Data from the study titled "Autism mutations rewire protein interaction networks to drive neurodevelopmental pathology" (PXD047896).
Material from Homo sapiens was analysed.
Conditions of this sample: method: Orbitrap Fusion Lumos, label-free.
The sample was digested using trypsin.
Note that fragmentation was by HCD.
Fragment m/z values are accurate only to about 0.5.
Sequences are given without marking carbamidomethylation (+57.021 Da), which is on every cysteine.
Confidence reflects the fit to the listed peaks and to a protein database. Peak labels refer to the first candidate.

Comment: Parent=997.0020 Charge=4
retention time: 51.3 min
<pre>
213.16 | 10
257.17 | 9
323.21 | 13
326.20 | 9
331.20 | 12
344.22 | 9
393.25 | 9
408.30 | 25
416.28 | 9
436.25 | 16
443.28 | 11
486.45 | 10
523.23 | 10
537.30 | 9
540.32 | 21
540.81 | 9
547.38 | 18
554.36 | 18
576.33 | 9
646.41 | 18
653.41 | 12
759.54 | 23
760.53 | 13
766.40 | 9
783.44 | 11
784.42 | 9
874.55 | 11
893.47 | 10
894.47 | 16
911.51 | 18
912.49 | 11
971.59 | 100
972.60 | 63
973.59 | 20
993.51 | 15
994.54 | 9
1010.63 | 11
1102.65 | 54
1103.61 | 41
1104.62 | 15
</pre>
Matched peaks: 416.28 y(3) +LQR | 547.38 y(4) +M | 646.41 y(5) +V | 759.54 y(6) +I | 874.55 y(7) +D | 971.59 y(8) +P | 486.45 y(8)(2+) | 1102.65 y(9) +M | 540.32 b(5) | 783.44 b(7) +DQ | 911.51 b(8) +Q | 1010.63 b(9) +V | 323.21 b(3)-NH3 | 436.25 b(4)-NH3 | 523.23 b(5)-NH3 | 893.47 b(8)-H2O | 894.47 b(8)-NH3 | 993.51 b(9)-NH3 | 766.40 b(7)-NH3 or b(14)(2+) | 760.53 y(6) 13C | 912.49 b(8) 13C | 972.60 y(8) 13C | 994.54 b(9)-NH3 13C | 1103.61 y(9) 13C
Proposed sequence: QPNISDQQVSALSYSDQIQQPLTNQVMPDIVMLQR
Match probability: 0.90
Chemical formula: C170H278N48O58S2
Precursor error: +1.7 ppm
Share of listed intensity explained: 73%
Backbone bonds with an ion: 11 of 34
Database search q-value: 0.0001
Protein: Dual specificity tyrosine-phosphorylation-regulated kinase 1A (DYRK1A, Q13627)
Precursor neutral mass: 3983.979 Da
Order not fixed by the main ion series: Q1-S5, D6-Q7, S10-V26, L33-R35